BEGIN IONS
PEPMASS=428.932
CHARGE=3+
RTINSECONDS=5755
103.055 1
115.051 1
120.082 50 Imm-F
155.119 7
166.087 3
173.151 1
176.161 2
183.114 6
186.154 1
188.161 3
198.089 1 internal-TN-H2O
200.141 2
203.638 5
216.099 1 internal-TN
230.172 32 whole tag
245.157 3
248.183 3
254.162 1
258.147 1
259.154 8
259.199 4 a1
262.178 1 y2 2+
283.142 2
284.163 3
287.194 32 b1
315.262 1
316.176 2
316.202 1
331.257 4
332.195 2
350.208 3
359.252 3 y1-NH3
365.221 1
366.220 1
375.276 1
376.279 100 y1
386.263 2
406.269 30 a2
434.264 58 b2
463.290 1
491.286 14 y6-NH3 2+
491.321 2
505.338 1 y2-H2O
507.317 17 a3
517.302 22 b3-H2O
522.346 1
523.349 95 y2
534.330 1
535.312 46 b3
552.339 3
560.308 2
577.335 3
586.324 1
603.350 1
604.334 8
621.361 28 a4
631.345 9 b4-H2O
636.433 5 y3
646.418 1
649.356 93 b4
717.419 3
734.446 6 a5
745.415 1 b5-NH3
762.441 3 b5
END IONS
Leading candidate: [+229.1629]-GFTNIFK[+229.1629]
Probability correct: 99%
Chemical formula: C56[13C]8H99N11[15N]2O14 | Calculated mass: 1283.7644 Da | Backbone bonds with an ion: 6 of 6 | Source protein: Large ribosomal subunit protein uL15 (rplO, B8G1Y5) | Protein positions: 65-71 | Neutral mass: 1283.774 Da | Stretches of unproven order: none

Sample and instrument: Taxonomy: Desulfitobacterium hafniense DCB-2. Recorded for this sample: strain: DCB-2; material: cells; extract: OFF-Gel peptide fraction; fraction: 12. Proteins were digested with trypsin. The measurements used Orbitrap Fusion Lumos as the mass spectrometer and HCD for fragmentation.